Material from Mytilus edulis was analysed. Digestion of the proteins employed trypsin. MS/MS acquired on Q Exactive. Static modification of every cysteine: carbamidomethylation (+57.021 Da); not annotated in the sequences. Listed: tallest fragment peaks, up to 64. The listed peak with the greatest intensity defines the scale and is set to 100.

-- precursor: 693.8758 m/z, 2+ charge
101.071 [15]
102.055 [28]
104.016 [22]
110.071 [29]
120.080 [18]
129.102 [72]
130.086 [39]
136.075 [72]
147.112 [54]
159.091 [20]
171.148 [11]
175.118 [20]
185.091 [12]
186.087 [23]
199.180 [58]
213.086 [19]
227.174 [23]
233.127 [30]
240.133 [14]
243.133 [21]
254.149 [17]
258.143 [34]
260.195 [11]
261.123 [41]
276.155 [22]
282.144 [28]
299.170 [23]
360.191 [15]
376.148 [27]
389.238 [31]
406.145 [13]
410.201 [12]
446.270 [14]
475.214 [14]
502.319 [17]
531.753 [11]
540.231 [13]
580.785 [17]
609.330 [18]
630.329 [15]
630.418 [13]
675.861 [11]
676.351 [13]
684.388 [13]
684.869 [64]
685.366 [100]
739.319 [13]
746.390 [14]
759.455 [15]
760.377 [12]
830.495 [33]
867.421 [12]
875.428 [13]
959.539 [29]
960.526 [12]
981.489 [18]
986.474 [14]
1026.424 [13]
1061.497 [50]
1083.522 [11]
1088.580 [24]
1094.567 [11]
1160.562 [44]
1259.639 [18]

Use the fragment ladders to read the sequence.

Converting the precursor at m/z 693.8758 (2+) to neutral mass gives 1385.737 Da.

Stepping through the y ions from the C-terminus, beginning from water plus a proton (19.018):
y1 147.112: +128.094 = K
y2 276.155: +129.043 = E
y3 389.238: +113.083 = L/I
y4 502.319: +113.081 = L/I
y5 630.418: +128.099 = K
y6 759.455: +129.037 = E
y7 830.495: +71.040 = A
y8 959.539: +129.044 = E
y9 1088.580: +129.041 = E
Remainder from the last y ion to MH+: 298.16 = unidentified residues

b series, N-terminal end first, starting from the mass of a proton (1.007):
b2 186.087: +185.080 = possibly A + N, or G + Q
b3 299.170: +113.083 = L/I

Partial sequence: [185.080 Da]LEEAEKLLEK. L stands for leucine or isoleucine, which have the same mass.

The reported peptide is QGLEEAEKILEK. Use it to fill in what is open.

QG weighs 185.080, for the gap of 185.080.
Peptide mass: 1385.740 Da (calculated).

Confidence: secure
Fragment matches:
147.112 y1 +K
276.155 y2 +E
389.238 y3 +L
502.319 y4 +I
630.418 y5 +K
759.455 y6 +E
830.495 y7 +A
959.539 y8 +E
1088.580 y9 +E
186.087 b2 +QG
299.170 b3 +L
129.102 y1-H2O
130.086 y1-NH3
258.143 y2-H2O
282.144 b3-NH3
410.201 b4-H2O
540.231 b5-NH3
739.319 b7-H2O
867.421 b8-H2O
981.489 b9-NH3
1094.567 b10-NH3
101.071 a1
684.869 precursor-H2O++
685.366 precursor-NH3++
199.180 int(IL-CO)
227.174 int(IL)
243.133 int(LE)
102.055 imm(E)